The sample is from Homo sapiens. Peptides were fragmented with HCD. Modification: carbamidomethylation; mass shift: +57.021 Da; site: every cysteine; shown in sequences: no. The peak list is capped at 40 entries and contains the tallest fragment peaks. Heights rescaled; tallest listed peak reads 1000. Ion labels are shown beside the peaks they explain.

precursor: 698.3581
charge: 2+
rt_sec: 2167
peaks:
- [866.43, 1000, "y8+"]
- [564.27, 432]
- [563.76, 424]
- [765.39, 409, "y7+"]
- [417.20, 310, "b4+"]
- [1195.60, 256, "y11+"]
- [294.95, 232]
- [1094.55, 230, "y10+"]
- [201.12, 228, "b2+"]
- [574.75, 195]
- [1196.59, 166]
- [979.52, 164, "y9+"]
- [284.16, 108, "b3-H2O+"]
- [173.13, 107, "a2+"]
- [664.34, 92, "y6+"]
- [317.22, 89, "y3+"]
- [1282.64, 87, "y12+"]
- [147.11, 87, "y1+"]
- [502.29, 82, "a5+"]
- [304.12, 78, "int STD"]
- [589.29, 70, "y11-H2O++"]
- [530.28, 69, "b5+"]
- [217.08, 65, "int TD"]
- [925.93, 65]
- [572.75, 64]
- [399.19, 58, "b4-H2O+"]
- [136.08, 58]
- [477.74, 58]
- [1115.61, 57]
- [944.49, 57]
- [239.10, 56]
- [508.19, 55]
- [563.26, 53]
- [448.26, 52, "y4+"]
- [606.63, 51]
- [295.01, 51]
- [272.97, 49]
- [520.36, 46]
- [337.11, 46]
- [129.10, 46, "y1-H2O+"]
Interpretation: LSTDITTSEMGLK, 0.99
Mods: none
Formula: C58H102N14O23S
Calculated monoisotopic mass: 1394.6963 Da
Error: +3.8 ppm
Intensity explained: 62%
From protein: Rho GTPase-activating protein 29 (ARHGAP29, Q52LW3)
Taxon: Homo sapiens
Order taken from the database: S8-E9, G11-L12